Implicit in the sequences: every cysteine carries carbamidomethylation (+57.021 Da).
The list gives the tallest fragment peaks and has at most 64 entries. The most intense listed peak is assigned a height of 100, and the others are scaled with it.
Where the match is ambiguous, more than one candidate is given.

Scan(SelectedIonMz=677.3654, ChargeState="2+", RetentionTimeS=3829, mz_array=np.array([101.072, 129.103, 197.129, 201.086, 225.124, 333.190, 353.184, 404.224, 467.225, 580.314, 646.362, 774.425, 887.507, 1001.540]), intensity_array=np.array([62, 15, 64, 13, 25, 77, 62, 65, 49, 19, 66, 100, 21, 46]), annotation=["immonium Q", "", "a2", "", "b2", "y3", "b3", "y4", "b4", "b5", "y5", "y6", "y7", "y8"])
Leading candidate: [-17.0265]-QIQNLQK[+114.0429]AGTR
Probability correct: 99%
Molecular formula: C56H96N20O19
Precursor error: +0.1 ppm
Explained intensity: 96%
Cleavages seen: 7 of 10
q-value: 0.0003
From protein: cAMP-dependent protein kinase type I-alpha regulatory subunit (PRKAR1A, P10644)
Protein's organism: Homo sapiens
Order taken from the database: Q1-I2, G9-R11

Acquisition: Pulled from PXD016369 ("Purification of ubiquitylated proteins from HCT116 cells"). Species: Homo sapiens. The sample: strain: HCT116; material: cells; health: colon carcinoma; treatment: untreated; dose: 0 M; time: 0 min; extract: di-Gly peptide enrichment of TUBE-captured ubiquitylated proteins. Proteolysis: trypsin. Run on Q Exactive.